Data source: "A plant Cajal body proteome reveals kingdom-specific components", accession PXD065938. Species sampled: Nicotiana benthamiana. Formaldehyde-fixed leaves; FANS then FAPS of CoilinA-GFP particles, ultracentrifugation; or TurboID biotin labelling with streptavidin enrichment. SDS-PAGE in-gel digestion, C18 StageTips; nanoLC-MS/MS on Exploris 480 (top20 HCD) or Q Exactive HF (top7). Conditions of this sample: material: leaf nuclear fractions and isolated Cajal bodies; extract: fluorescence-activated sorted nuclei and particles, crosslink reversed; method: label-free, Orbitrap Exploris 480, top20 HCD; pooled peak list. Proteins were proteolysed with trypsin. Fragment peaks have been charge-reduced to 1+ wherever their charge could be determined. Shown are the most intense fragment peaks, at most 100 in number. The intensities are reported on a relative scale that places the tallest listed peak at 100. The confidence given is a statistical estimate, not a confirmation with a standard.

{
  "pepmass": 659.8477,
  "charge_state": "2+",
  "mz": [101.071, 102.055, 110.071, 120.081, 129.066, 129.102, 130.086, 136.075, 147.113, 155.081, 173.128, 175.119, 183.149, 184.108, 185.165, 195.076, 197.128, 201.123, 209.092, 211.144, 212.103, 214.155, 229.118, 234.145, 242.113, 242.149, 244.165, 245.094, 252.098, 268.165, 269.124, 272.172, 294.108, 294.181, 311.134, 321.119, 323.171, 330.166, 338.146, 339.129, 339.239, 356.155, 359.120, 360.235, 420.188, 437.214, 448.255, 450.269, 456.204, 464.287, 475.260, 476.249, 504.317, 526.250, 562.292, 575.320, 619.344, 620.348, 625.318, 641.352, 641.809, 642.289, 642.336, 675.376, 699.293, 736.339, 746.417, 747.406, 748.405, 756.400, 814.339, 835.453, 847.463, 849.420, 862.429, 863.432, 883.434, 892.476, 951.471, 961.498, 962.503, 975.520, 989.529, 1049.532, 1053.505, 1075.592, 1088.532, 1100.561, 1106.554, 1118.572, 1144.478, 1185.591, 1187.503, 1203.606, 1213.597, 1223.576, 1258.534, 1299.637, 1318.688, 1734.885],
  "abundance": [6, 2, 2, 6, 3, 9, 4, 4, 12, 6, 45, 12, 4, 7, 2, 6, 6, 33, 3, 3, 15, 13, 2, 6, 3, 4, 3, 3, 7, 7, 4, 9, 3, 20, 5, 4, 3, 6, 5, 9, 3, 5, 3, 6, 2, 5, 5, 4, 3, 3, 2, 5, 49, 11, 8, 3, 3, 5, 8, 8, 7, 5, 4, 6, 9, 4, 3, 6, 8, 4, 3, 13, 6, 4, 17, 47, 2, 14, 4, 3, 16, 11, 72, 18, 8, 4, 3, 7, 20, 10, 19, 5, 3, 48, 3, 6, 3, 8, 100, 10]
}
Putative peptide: TVEPGPLVYESK (firm)
Modified residues: none
Molecular formula: C60H95N13O20
Theoretical neutral mass: 1317.6816 Da
Mass error: -0.6 ppm
Explained intensity: 37%
Backbone bonds with an ion: 8 of 11
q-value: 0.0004
Order taken from the database: T1-V2, P6-L7, Y9-E10
Fragment matches: 147.113 [y1] | 234.145 [y2] | 526.250 [y4] | 625.318 [y5] | 835.453 [y7] | 892.476 [y8] | 989.529 [y9] | 1118.572 [y10] | 201.123 [b2] | 330.166 [b3] | 129.102 [y1-18] | 130.086 [y1-17] | 1100.561 [y10-18] | 173.128 [a2] | 1318.688 [prec] | 268.165 [int(GPL)] | 464.287 [int(PGPLV)] | 102.055 [imm(E)] | 136.075 [imm(Y)]